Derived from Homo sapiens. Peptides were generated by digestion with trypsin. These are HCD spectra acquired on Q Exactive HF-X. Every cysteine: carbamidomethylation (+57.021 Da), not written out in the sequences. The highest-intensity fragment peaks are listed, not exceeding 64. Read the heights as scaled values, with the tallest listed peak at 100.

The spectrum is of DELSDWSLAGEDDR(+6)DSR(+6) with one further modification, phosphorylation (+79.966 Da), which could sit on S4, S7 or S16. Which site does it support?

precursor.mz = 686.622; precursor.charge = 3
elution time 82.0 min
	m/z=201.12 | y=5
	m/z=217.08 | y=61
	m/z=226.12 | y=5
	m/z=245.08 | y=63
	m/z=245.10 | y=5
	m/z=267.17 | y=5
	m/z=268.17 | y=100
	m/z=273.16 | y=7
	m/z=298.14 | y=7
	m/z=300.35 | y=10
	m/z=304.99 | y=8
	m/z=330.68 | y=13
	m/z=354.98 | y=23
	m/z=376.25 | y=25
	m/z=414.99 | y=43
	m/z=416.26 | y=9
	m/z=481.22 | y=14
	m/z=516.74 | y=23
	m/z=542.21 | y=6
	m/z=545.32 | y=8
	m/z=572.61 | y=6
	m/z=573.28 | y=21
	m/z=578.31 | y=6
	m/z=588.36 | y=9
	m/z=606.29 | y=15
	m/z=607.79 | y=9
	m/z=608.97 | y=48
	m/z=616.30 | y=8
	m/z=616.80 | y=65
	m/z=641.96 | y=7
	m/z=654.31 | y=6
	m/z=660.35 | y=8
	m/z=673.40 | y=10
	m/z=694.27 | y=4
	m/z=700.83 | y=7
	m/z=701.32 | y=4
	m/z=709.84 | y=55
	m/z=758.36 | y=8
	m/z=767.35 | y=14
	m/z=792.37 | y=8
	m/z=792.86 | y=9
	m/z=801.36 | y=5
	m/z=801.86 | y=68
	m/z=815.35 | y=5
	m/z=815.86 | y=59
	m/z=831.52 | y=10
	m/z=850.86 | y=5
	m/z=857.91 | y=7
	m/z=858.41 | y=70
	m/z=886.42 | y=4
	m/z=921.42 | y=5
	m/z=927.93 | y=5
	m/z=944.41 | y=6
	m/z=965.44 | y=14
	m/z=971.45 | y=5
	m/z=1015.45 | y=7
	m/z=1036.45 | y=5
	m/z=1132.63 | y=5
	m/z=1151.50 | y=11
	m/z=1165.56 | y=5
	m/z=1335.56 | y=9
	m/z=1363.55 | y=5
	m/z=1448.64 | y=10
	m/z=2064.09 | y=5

The position is S4, as in DELS(ph)DWSLAGEDDR(+6)DSR(+6). The ions y11++ at 616.80, y12++ at 709.84 and y13++ at 767.35 fit S4 and not S7. The modification must be on S4, not on S16, to fit y2 at 268.17, y11++ at 616.80 and y12++ at 709.84.

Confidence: confident, 99%
Annotation:
int. SL	201.12
a2	217.08
b2	245.08
y2	268.17
y4++	273.16
y5++	330.68
y8++	481.22
y9++	516.74
b5-H3PO4	542.21
y4	545.32
y10++	573.28
y11-H2O++	607.79
y11++	616.80
y5	660.35
y12-H2O++	700.83
y12-NH3++	701.32
y12++	709.84
y13++	767.35
y14-H3PO4++	801.86
y14++	850.86
y15-H3PO4++	858.41
y8-NH3	944.41
y9-NH3	1015.45